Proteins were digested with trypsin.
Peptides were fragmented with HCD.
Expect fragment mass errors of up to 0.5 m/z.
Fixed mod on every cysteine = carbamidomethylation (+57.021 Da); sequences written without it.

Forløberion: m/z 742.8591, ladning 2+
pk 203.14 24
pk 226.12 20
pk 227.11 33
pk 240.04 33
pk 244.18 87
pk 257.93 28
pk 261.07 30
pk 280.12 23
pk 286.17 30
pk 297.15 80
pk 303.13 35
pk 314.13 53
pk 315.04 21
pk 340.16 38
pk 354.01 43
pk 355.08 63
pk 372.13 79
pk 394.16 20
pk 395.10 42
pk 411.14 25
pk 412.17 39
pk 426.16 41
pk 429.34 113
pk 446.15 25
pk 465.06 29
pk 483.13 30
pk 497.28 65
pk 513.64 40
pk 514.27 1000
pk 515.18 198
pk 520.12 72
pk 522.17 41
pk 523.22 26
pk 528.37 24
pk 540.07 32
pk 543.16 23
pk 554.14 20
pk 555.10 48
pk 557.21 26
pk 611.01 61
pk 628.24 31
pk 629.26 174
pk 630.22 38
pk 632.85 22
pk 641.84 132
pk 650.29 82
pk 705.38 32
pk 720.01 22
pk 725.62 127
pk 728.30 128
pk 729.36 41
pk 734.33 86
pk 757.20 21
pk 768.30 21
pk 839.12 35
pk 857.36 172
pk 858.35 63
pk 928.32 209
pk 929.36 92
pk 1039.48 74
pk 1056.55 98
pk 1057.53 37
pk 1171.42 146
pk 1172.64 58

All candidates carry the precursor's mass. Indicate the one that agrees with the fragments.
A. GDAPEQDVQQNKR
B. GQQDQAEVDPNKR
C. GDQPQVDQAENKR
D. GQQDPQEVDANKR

Option B, GQQDQAEVDPNKR. Matched ions (b and y): 2 for A, 16 for B, 1 for C and 7 for D.

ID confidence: very strong, 99%
What each peak is:
b3-NH3	297.15
y2	303.13
b3	314.13
b4-H2O	411.14
b4-NH3	412.17
y7 2+	429.34
y4-NH3	497.28
y4	514.27
y4 M+1	515.18
b5-NH3	540.07
b5	557.21
b6	628.24
y5	629.26
y5 M+1	630.22
y11 2+	650.29
y6	728.30
y6 M+1	729.36
b7	757.20
y7	857.36
y7 M+1	858.35
y8	928.32
y8 M+1	929.36
y9-NH3	1039.48
y9	1056.55
y9 M+1	1057.53
y10	1171.42